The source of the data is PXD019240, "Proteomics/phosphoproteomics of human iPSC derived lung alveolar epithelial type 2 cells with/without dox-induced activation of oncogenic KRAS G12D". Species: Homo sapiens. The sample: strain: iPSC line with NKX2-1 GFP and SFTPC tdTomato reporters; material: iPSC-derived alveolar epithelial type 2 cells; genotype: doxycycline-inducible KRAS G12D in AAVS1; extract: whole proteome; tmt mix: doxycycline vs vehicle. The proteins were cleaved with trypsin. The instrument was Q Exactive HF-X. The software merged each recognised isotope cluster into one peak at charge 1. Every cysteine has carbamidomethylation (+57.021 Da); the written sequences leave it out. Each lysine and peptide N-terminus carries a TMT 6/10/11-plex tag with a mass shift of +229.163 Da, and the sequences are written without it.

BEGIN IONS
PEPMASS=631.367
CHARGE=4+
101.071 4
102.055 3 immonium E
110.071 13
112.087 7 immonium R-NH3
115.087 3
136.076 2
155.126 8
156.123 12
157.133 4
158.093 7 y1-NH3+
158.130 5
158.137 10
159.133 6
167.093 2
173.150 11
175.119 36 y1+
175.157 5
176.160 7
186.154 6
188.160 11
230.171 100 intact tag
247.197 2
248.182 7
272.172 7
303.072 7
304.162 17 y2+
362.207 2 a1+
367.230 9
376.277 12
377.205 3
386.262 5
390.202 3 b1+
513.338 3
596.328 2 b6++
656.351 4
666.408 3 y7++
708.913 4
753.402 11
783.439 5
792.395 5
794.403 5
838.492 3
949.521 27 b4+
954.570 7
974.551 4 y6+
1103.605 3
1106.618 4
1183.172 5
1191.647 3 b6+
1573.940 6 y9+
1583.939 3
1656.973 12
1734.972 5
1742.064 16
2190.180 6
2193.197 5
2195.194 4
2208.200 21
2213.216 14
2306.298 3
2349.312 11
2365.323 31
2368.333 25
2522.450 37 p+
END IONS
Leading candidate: CKSDIEKPKSEER
Assignment confidence: 0.99
Modifications: only the fixed ones
Elemental formula: C97[13C]16H192N24[15N]4O33S
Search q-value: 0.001
From protein: Zinc finger CCHC domain-containing protein 7 (ZCCHC7, Q8N3Z6)
Location: 133-145
Organism: Homo sapiens
Residues whose order the peaks leave open: K2-D4, I5-E6, P8-E11